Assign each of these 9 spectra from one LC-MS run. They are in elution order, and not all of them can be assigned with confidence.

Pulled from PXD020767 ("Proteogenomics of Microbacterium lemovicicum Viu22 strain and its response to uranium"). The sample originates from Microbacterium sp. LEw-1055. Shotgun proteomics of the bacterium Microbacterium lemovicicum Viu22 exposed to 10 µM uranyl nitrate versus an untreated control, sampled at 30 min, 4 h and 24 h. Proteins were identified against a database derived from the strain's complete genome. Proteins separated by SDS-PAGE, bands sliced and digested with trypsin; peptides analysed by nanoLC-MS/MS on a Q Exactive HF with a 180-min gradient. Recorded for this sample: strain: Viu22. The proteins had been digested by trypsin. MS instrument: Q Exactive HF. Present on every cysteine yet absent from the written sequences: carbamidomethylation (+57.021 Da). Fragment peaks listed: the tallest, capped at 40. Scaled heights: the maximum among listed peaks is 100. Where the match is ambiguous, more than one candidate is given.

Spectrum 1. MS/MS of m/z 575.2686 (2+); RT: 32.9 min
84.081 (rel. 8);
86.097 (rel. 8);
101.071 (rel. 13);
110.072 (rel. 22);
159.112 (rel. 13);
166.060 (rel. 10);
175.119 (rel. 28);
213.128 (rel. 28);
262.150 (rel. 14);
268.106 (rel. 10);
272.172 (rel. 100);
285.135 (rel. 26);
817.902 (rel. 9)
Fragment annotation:
y1: 175.119
y2: 272.172
b2: 285.135
immonium H: 110.072
Top hit: FHTETFDPR
Match probability: 90%
Modified residues: none
Calculated monoisotopic mass: 1148.5251 Da
Precursor mass error: -2.1 ppm
Measured neutral mass: 1148.523 Da
Stretches of unproven order: F1-H2, T3-D7

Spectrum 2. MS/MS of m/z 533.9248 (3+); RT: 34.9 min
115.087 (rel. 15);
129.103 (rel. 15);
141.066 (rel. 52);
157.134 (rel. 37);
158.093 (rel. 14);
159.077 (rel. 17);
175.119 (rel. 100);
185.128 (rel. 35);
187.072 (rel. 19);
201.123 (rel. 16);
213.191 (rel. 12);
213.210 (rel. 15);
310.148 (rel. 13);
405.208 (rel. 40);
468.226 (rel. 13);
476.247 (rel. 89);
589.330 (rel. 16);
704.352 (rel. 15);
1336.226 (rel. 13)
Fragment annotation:
y1: 175.119
y3: 405.208
y4: 476.247
y5: 589.330
y6: 704.352
b2: 187.072
y1-NH3: 158.093
a2: 159.077
int(LA-CO): 157.134
int(LA): 185.128
int(VT): 201.123
int(ATH): 310.148
Top hit: ADATHVTEADLATER
Match probability: 90%
Modified residues: none
Calculated monoisotopic mass: 1598.7536 Da
Precursor mass error: -0.7 ppm
Measured neutral mass: 1598.753 Da
Stretches of unproven order: A1-D2, A3-A9, T13-E14

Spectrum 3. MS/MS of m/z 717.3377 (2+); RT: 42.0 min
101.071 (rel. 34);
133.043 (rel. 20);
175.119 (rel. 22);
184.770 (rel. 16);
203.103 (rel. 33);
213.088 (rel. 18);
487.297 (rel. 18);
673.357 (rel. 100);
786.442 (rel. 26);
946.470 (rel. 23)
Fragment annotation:
y1: 175.119
y4: 487.297
y6: 673.357
y7: 786.442
y8: 946.470
b2-H2O: 213.088
a2: 203.103
immonium Q: 101.071
immonium C(cam): 133.043
Top hit: TEQECLGELQAR
Match probability: 90%
Modified residues: only the fixed ones
Calculated monoisotopic mass: 1432.6616 Da
Precursor mass error: -0.6 ppm
Measured neutral mass: 1432.661 Da
Stretches of unproven order: T1-E4, G7-E8, L9-A11

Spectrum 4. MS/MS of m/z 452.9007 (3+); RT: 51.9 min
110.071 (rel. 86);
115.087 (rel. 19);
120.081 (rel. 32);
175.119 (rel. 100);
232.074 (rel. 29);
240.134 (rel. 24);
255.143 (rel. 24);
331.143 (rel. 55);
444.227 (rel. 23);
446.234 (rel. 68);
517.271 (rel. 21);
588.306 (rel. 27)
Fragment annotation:
y1: 175.119
y4: 446.234
y5: 517.271
y6: 588.306
b2: 232.074
b3: 331.143
b4: 444.227
y2-NH3: 255.143
Top hit: ACVILPDAASSPR
Match probability: 90%
Modified residues: only the fixed ones
Calculated monoisotopic mass: 1355.6867 Da
Precursor mass error: -4.8 ppm
Measured neutral mass: 1355.680 Da
Stretches of unproven order: A1-C2, L5-D7, S10-P12

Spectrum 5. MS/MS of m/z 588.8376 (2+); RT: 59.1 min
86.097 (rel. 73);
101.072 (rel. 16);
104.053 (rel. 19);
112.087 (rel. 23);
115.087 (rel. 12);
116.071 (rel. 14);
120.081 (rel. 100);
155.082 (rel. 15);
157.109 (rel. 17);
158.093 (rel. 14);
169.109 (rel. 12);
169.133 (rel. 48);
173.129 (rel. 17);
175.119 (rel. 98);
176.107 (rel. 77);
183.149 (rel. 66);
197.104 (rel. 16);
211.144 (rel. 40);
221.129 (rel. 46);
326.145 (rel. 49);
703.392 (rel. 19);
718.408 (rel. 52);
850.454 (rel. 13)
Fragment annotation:
y1: 175.119
y6: 703.392
y7: 850.454
b6: 718.408
y1-H2O: 157.109
y1-NH3: 158.093
b2-NH3: 197.104
immonium L/I: 86.097
immonium Q: 101.072
immonium M: 104.053
immonium R-NH3: 112.087
immonium F: 120.081
Top hit: RGLFLMVGQR
Match probability: 90%
Modified residues: none
Calculated monoisotopic mass: 1175.6597 Da
Precursor mass error: +0.8 ppm
Measured neutral mass: 1175.661 Da
Stretches of unproven order: R1-L3, L5-M6, V7-Q9

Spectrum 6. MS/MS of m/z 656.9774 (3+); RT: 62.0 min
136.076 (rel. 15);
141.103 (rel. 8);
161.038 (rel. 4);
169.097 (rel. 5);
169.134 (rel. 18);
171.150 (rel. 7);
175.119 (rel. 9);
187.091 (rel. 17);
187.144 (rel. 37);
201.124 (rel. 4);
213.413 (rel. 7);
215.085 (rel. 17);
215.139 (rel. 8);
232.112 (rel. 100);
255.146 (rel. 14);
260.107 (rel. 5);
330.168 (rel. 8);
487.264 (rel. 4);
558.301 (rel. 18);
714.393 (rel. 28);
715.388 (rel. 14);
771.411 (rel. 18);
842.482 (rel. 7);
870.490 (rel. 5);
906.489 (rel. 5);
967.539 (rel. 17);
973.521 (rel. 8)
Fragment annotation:
y1: 175.119
y5: 487.264
y6: 558.301
y8: 714.393
y9: 842.482
y10: 973.521
b2: 260.107
y2-NH3: 255.146
a2: 232.112
int(AP-CO): 141.103
int(AP): 169.097
int(TL-CO): 187.144
int(VT): 201.124
int(TL): 215.139
int(TLD): 330.168
immonium Y: 136.076
Top hit: CVTLDYDEMKGVASGAPR
Match probability: 90%
Modified residues: only the fixed ones
Calculated monoisotopic mass: 1967.9081 Da
Precursor mass error: +1.2 ppm
Measured neutral mass: 1967.910 Da
Stretches of unproven order: C1-V2, T3-E8, G11-V12, S14-P17

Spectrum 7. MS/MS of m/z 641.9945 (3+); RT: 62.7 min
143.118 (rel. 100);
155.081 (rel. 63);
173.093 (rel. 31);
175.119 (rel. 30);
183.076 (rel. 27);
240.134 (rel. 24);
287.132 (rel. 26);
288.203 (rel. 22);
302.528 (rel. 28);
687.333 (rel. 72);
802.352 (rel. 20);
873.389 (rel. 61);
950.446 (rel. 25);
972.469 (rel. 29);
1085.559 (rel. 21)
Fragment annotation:
y1: 175.119
y6: 687.333
y7: 802.352
y8: 873.389
y9: 972.469
y10: 1085.559
a2: 143.118
Top hit: GIPDGQASIIVADGNFHGR
Match probability: 90%
Modified residues: none
Calculated monoisotopic mass: 1922.9599 Da
Precursor mass error: +0.9 ppm
Measured neutral mass: 1922.962 Da
Stretches of unproven order: G1-I9, G14-G18

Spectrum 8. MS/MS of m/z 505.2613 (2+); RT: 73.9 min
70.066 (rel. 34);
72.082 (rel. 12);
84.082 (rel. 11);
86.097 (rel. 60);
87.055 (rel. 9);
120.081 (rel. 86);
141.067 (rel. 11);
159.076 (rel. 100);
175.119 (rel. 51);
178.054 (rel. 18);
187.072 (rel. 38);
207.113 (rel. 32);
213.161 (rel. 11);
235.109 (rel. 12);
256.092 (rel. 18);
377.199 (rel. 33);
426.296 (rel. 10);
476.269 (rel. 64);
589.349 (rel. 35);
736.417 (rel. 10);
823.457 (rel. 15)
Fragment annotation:
y1: 175.119
y3: 377.199
y4: 476.269
y5: 589.349
y6: 736.417
y7: 823.457
b2: 187.072
b3-H2O: 256.092
a2: 159.076
int(SF-CO): 207.113
int(LV): 213.161
int(SF): 235.109
immonium V: 72.082
immonium L/I: 86.097
immonium F: 120.081
Top hit: DASFLVMAR
Match probability: 99%
Modified residues: none
Calculated monoisotopic mass: 1008.5063 Da
Precursor mass error: +1.8 ppm
Measured neutral mass: 1008.508 Da
Stretches of unproven order: D1-A2, M7-A8

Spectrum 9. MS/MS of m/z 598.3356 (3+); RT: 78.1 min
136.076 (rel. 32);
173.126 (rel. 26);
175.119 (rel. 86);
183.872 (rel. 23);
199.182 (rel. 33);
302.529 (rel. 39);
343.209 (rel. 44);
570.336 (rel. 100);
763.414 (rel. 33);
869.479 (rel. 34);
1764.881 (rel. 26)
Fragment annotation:
y1: 175.119
y3: 343.209
y5: 570.336
y8: 869.479
a2: 199.182
Top hit: LLSSGPQAGLGEINLPAR
Match probability: 60%
Close rivals: something unlisted (40%)
Measured neutral mass: 1791.985 Da